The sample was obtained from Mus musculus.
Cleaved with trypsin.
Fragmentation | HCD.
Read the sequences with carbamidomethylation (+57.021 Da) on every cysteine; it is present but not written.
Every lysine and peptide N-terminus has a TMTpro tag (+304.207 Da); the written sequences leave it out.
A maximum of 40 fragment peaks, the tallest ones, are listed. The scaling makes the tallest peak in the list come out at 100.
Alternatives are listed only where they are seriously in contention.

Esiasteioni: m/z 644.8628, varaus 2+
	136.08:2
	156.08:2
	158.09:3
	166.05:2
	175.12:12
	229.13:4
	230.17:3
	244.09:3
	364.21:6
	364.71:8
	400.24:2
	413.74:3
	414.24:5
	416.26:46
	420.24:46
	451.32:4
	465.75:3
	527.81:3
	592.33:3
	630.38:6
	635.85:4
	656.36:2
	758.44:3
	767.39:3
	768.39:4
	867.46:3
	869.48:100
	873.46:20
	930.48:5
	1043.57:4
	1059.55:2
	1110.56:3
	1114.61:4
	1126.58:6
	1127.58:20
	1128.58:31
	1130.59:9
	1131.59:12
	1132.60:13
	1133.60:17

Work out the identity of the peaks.
175.12 y1 +R; 416.26 y4 +GLA; 869.48 y8; 420.24 b1 +D; 630.38 b3 +PI; 758.44 b4 +Q; 873.46 b5 +D; 930.48 b6 +G; 1043.57 b7 +L; 1114.61 b8 +A; 158.09 y1-NH3; 229.13 y2-NH3; 635.85 precursor-H2O++; 244.09 internal QD

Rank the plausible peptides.
DPIQDGLAR - 99%

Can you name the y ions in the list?
y1, y4 and y8.

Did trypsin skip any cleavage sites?
None were missed.

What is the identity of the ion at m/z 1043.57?
m/z 1043.57 is identified as b7, representing the first 7 residues (DPIQDGL), charge 1+.

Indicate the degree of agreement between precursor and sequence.
The expected m/z is 644.8627, making the error +0.2 ppm.